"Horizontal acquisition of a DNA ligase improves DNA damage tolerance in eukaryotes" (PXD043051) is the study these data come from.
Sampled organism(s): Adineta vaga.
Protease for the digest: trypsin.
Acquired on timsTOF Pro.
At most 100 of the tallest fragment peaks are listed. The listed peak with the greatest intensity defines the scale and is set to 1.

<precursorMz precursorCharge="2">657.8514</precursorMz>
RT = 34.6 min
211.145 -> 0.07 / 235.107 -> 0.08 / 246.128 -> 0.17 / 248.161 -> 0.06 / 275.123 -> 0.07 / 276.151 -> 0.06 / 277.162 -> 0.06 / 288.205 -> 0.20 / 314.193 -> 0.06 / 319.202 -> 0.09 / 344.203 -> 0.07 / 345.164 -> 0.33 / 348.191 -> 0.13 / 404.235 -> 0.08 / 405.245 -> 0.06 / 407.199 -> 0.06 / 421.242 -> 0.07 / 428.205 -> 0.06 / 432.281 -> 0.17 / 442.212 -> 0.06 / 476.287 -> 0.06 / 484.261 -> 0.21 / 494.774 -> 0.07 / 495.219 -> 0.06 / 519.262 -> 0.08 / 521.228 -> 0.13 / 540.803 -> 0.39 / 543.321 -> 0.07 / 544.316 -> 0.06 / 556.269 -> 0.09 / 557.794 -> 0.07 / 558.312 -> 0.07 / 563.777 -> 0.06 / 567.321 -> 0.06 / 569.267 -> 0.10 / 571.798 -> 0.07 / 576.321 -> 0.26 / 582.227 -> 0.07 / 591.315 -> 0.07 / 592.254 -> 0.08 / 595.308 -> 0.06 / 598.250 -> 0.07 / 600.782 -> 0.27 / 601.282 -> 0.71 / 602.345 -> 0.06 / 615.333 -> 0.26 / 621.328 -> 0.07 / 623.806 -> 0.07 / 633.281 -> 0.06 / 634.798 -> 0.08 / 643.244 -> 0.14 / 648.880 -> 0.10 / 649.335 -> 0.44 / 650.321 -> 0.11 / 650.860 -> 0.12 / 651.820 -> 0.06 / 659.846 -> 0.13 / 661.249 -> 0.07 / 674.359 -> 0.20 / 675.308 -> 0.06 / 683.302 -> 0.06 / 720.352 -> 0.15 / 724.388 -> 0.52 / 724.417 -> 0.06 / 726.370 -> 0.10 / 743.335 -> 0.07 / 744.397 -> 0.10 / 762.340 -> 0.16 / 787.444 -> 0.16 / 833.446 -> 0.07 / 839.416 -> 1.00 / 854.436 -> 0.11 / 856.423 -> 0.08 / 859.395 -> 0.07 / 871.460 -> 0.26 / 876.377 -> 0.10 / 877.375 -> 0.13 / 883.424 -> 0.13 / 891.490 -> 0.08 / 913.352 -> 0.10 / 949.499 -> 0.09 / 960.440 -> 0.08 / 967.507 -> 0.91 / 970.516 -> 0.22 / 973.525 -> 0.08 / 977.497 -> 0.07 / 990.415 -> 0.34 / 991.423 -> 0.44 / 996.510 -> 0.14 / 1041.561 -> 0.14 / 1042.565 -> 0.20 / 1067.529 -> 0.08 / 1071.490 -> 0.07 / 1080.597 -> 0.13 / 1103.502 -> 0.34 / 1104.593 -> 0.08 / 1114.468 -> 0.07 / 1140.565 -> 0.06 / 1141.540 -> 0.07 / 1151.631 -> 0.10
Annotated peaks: nothing assigned
Best hit: not identified